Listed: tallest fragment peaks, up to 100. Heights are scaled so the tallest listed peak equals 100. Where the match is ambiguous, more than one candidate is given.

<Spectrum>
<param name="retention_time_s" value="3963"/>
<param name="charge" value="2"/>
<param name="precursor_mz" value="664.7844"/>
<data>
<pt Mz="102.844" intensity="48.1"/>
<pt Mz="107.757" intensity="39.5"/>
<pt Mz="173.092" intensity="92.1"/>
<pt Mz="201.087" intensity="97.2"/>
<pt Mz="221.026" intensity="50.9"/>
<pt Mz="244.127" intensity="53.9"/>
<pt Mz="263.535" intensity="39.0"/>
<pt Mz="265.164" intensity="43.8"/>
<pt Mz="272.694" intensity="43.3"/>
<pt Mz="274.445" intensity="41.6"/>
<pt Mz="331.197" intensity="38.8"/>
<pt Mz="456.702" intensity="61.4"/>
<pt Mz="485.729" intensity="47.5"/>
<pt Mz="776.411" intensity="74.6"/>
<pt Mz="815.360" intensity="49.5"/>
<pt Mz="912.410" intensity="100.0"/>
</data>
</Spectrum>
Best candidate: AETDPSSAGHDEL - 90%
Intensity explained: 43%
Backbone bonds with an ion: 3 of 12
Protein: Uncharacterized protein (LOC112291871, A0A2K1JID4)
Residues: 768-780
Peak annotations: 912.410 is y9 | 201.087 is b2 | 173.092 is a2 | 456.702 is y9^2 | 815.360 is y8

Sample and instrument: Sample source (organism): Physcomitrium patens. The sample: material: protonema; treatment: high light; time: 1 h; mixed genotypes: wild type background (plastid roGFP2 sensor line) and gr1 knockout. Cleaved with trypsin. Instrument = Q Exactive; fragmentation = HCD.